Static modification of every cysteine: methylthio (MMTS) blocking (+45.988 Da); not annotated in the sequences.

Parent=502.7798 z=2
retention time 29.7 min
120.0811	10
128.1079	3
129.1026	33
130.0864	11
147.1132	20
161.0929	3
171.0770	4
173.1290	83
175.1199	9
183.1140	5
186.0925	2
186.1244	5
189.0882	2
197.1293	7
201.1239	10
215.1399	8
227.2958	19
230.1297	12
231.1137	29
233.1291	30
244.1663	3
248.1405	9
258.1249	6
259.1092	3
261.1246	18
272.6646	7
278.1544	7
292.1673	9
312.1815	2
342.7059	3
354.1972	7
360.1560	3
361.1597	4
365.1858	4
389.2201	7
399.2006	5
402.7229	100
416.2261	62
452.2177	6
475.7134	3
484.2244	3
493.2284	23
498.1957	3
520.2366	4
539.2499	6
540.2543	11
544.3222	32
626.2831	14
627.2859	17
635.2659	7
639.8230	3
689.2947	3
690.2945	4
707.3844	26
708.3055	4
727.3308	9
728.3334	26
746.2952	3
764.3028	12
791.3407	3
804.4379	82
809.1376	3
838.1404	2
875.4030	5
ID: SIPYKPGSR (prob. 0.98)
Calculated monoisotopic mass: 1003.5451 Da
Precursor mass error: -0.0 ppm
Intensity explained: 56%
Bond coverage: 5 of 8
Observed mass: 1003.545 Da
Fragment matches: 173.1290 -> a2; 175.1199 -> y1; 183.1140 -> b2-H2O; 201.1239 -> b2; 233.1291 -> int. PY-CO; 261.1246 -> int. PY; 272.6646 -> y5++; 292.1673 -> int. YK; 354.1972 -> y6++; 389.2201 -> int. PYK; 399.2006 -> y4-NH3; 402.7229 -> y7++; 416.2261 -> y4; 544.3222 -> y5; 707.3844 -> y6; 804.4379 -> y7

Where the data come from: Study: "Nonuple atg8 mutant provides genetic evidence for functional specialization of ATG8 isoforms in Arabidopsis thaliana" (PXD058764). Sample organism: Arabidopsis thaliana. Proteins were digested with trypsin. Precursors were fragmented using HCD; instrument: Orbitrap Exploris 480.